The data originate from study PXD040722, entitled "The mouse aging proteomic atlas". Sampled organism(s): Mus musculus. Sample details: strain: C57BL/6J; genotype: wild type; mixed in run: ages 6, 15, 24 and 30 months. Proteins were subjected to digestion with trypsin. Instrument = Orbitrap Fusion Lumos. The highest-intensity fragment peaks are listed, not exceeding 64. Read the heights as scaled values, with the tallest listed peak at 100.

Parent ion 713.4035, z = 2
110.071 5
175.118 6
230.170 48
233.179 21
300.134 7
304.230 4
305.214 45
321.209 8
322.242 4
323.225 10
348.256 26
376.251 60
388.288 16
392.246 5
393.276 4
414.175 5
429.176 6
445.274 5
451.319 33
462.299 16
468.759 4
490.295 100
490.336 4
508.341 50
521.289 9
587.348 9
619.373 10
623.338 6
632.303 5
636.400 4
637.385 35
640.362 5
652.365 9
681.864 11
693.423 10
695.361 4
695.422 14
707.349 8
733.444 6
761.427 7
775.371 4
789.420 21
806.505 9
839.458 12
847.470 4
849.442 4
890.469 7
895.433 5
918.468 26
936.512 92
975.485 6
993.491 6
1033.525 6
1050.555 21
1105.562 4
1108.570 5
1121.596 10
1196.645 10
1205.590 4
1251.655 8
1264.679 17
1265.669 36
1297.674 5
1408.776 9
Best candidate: (tmtpro)-ANPW(ox)EGK(tmtpro)
Confidence: 90%
PTMs: a TMTpro tag on the N-terminus, oxidation on W4 and a TMTpro tag on K7
Chemical formula: C52[13C]14H102N12[15N]4O18
Calculated monoisotopic mass: 1424.7909 Da
Error: +1.1 ppm
Backbone bonds with an ion: 6 of 6
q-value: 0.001
Annotation:
ion	m/z
b2	490.295
y5	936.512
b1	376.251
y2	508.341
tag ion	305.214
y3	637.385
y1	451.319
b5	918.468
a1	348.256
y6	1050.555
b4	789.420
a2	462.299
y4	839.458
y3-H2O	619.373
b3	587.348
a4	761.427
a5	890.469
internal PW(ox)	300.134
internal PW(ox)E	429.176
b6	975.485
y6-NH3	1033.525
internal NPW(ox)	414.175
y5²⁺	468.759